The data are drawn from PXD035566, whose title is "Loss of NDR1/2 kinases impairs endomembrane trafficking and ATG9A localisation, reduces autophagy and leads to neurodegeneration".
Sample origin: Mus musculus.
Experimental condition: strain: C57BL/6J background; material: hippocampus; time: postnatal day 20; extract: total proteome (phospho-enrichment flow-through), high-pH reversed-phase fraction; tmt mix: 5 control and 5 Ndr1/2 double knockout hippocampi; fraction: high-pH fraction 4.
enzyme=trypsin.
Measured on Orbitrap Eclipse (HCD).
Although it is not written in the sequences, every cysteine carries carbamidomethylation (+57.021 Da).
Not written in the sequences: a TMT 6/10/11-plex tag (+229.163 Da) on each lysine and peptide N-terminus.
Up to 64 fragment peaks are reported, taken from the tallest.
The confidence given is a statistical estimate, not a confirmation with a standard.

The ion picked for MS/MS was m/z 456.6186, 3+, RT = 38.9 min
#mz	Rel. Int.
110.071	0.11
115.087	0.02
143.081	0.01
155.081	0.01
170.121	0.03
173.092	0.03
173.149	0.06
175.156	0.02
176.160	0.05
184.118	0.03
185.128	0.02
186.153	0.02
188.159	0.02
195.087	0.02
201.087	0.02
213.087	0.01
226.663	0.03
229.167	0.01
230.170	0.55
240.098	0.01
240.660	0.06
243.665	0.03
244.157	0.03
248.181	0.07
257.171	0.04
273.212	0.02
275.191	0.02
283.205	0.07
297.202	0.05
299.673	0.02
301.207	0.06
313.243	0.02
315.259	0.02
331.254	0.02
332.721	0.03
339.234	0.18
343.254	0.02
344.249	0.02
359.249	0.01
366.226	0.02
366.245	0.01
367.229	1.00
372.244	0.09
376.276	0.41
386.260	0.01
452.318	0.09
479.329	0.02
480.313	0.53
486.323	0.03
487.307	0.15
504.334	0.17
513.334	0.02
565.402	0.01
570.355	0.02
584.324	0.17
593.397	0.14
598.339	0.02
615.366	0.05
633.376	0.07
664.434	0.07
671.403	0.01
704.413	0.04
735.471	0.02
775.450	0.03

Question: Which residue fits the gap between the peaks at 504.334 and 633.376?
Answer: Subtraction gives 129.042, which matches the residue mass of glutamate (E) (129.043).

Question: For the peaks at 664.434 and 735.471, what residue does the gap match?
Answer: The observed gap, 71.037, agrees with the residue mass of alanine (A), 71.037.

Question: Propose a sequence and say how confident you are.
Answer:
1) HILAAEQK | confident

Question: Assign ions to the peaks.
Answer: 110.071 H immonium | 115.087 int(AA-CO) | 143.081 int(AA) | 173.092 int(AE-CO) | 184.118 b(1)(2+) | 185.128 int(LA) | 201.087 int(AE) | 230.170 tag ion | 240.660 b(2)(2+) | 244.157 y(2)-NH3(2+) | 297.202 b(3)(2+) | 332.721 b(4)(2+) | 339.234 a(1) | 359.249 y(1)-NH3 | 367.229 b(1) | 376.276 y(1) | 452.318 a(2) | 480.313 b(2) | 486.323 y(2)-H2O | 487.307 y(2)-NH3 | 504.334 y(2) | 565.402 a(3) | 593.397 b(3) | 615.366 y(3)-H2O | 633.376 y(3) | 664.434 b(4) | 704.413 y(4) | 735.471 b(5) | 775.450 y(5)

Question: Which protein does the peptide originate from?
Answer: Exocyst complex component 5 (Exoc5, Q3TPX4), residues 549 to 556.